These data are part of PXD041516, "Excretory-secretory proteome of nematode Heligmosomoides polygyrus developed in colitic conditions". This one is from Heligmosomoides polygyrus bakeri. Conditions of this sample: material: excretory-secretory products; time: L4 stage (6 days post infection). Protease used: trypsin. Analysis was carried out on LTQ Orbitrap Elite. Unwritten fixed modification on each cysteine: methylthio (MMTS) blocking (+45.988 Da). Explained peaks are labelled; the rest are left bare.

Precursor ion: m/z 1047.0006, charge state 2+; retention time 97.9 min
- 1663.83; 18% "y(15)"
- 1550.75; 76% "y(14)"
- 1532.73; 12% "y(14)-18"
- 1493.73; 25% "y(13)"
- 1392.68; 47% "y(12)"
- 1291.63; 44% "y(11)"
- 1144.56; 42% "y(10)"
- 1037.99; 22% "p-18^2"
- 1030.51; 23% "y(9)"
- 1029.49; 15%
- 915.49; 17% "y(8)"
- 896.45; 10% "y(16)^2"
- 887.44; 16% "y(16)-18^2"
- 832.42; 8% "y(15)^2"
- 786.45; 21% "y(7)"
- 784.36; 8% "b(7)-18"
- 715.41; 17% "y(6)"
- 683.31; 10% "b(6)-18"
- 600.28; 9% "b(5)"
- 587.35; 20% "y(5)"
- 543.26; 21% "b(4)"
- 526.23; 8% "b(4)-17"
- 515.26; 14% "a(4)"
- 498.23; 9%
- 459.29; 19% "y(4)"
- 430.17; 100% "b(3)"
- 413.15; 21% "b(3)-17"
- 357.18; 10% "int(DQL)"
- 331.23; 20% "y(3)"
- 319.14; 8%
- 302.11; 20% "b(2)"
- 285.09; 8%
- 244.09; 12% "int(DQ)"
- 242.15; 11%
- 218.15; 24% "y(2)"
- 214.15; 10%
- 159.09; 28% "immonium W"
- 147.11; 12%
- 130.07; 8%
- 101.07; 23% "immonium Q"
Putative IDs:
- WDQLGTTFNDEAQQQLAK, probability 0.99
Molecular formula: C91H137N25O32; Theoretical neutral mass: 2091.9861 Da; Precursor mass error: +0.2 ppm; Intensity explained: 90%; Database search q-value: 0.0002; Stretches of unproven order: W1-D2, A17-K18